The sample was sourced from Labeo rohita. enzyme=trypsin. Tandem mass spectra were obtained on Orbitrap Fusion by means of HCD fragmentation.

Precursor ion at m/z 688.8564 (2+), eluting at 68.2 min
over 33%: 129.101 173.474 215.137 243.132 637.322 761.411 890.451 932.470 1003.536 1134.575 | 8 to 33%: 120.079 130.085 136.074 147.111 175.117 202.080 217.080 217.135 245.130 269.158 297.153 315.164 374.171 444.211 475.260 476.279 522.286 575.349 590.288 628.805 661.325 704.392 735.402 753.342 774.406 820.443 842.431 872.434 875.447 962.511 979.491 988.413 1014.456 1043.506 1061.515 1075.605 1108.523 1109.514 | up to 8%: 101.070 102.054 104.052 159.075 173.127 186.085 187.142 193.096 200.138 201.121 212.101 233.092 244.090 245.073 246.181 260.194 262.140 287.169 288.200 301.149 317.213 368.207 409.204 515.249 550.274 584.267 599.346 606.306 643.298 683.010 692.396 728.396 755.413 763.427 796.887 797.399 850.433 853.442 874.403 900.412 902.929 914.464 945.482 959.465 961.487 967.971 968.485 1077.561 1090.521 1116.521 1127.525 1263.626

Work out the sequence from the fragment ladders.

The precursor at m/z 688.8564, charge 2+, has a neutral mass of 1375.698 Da.

y ions: C-terminus first, starting mass water plus a proton (19.018):
y1 175.117: +156.099 = R
y2 288.200: +113.083 = L/I
y4 476.279: +188.079 = a gap that may be G + M, or S + T (this step gives no order)
y5 575.349: +99.070 = V
y6 704.392: +129.043 = E
y7 761.411: +57.019 = G
y8 890.451: +129.040 = E
y9 1003.536: +113.085 = L/I
y10 1134.575: +131.039 = M
y11 1263.626: +129.051 = E
Remaining mass between the last y ion and MH+: 113.08 = L/I

The b series goes from the N-terminus, and its starting value is a proton (1.007):
b2 243.132: +242.125 = a gap that may be E + L/I, or K + N (this step gives no order)
b3 374.171: +131.039 = M

These steps get as far as LEMLEGEV[188.079]LR, leaving the gaps open. I and L are not distinguished.

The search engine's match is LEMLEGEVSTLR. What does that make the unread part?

- ST: calculated 188.080, observed 188.079
The peptide's calculated mass is 1375.702 Da.

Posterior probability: 99%
Fragment matches:
  102.054 imm. E
  104.052 imm. M
  175.117 y1
  215.137 a2
  243.132 b2
  288.200 y2
  374.171 b3
  476.279 y4
  575.349 y5
  704.392 y6
  761.411 y7
  872.434 y8-H2O
  890.451 y8
  1003.536 y9
  1134.575 y10
  1263.626 y11